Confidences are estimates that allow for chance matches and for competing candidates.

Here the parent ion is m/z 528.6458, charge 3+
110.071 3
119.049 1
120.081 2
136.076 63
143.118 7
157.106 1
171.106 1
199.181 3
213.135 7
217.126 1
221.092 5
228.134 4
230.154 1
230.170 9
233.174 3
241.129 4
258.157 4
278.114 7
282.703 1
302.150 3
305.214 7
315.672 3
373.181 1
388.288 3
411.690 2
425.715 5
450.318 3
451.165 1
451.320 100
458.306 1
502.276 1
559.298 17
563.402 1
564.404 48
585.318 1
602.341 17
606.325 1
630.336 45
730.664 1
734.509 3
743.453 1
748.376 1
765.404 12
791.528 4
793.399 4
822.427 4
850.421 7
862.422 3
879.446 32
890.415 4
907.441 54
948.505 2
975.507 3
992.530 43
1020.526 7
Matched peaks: 451.320 y1; 564.404 y2; 282.703 y2++; 734.509 y4; 791.528 y5; 258.157 b2; 502.276 b4; 559.298 b5; 630.336 b6; 315.672 b6++; 793.399 b7; 850.421 b8; 425.715 b8++; 907.441 b9; 1020.526 b10; 241.129 b2-NH3; 890.415 b9-NH3; 602.341 a6; 765.404 a7; 822.427 a8; 879.446 a9; 992.530 a10; 221.092 int YG; 228.134 int GGL; 278.114 int YGG; 302.150 int PFG; 120.081 F immonium; 136.076 Y immonium; 305.214 tag ion
Putative peptide: RTPFGAYGGLLK[TMTpro]
Certainty: 0.99
Chemical formula: C68[13C]7H119N17[15N]2O18 | Calculated mass: 1582.9156 Da | Error: -0.0 ppm | Backbone bonds with an ion: 9 of 11 | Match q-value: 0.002 | Protein's organism: Homo sapiens | Precursor neutral mass: 1582.916 Da | Residues whose order the peaks leave open: R1-T2, P3-F4

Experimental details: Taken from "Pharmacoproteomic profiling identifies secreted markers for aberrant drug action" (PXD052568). Material from Homo sapiens was analysed. Recorded for this sample: strain: HepaRG. Cleavage enzyme: trypsin.